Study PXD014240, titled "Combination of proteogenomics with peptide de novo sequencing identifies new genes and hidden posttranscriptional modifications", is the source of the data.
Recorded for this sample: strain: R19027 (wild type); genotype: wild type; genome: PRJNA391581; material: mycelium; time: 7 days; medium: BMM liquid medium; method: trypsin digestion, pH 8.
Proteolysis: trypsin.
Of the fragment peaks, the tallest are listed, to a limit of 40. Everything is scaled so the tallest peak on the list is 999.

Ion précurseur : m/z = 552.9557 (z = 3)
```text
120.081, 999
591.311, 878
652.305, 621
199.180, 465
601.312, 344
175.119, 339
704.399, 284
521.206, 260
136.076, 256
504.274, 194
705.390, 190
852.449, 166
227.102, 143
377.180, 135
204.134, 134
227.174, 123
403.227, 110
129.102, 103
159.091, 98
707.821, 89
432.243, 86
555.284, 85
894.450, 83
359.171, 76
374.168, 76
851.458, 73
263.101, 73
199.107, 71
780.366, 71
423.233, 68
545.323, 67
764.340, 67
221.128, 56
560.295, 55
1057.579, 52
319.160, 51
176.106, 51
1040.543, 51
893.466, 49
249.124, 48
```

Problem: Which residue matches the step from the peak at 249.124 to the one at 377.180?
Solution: The separation is 128.056, consistent with glutamine (Q) at residue mass 128.059.

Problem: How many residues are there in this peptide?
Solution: A total of 14 residues.

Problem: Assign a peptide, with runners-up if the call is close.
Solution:
1. FTQIQSTFLSTLDR	99%

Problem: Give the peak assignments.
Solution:
imm. F 120.081
y_1 175.119
a_2 221.128
b_2 249.124
b_3-H2O 359.171
b_3 377.180
y_3 403.227
y_4 504.274
y_5 591.311
y_6 704.399
y_7 851.458

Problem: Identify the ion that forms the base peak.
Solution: Assignment for m/z 120.081: imm. F, i.e. the immonium ion of phenylalanine.

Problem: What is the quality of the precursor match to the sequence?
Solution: By calculation the m/z is 552.9579, which means an error of -4.0 ppm.